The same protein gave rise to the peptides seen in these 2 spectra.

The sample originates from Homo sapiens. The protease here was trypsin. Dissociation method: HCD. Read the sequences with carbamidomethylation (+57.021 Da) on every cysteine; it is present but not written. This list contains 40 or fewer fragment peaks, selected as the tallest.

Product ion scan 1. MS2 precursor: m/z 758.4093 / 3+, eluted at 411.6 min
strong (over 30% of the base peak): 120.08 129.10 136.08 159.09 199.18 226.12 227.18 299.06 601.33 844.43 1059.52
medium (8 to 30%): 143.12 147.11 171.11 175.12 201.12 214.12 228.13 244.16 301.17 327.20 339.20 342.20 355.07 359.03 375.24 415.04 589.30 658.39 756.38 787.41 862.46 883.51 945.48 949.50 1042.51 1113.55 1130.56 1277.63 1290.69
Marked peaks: 601.33 y5, 120.08 imm. F, 199.18 a2, 159.09 imm. W, 226.12 PQ internal, 844.43 y7, 227.18 b2, 1059.52 y9, 339.20 PQI internal, 175.12 y1, 327.20 LGGV internal, 1130.56 y10, 787.41 y6, 945.48 y8, 375.24 y3, 301.17 y5^2+, 201.12 SI internal, 143.12 LG-CO internal, 171.11 LG internal, 228.13 LGG internal, 658.39 b7, 883.51 b9, 1277.63 y11, 214.12 GGV internal
Peptide call: LLGGVFAPQIFANTGWPESIR, 0.99

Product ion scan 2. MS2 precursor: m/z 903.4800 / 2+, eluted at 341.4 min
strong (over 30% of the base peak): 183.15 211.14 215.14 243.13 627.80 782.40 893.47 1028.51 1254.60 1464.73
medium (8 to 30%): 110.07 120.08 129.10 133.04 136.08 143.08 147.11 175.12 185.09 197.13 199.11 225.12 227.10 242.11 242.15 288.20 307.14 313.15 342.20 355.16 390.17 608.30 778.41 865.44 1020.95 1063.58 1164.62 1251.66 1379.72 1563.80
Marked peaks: 243.13 b2, 1254.60 y11, 627.80 y11^2+, 183.15 PL-CO internal, 215.14 a2, 782.40 y14^2+, 1464.73 y13, 1028.51 y9, 211.14 PL internal, 227.10 PE internal, 197.13 VP internal, 129.10 y1-H2O, 865.44 y8, 608.30 y5, 136.08 imm. Y, 225.12 b2-H2O, 147.11 y1, 1563.80 y14, 199.11 PE-CO internal, 307.14 y2, 390.17 PEY internal, 133.04 imm. C(cam), 778.41 y7, 342.20 b3
Peptide call: ELVPLPEYSGITSLCK, 0.90

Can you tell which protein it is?
Dynein axonemal heavy chain 2 (DNAH2, Q9P225).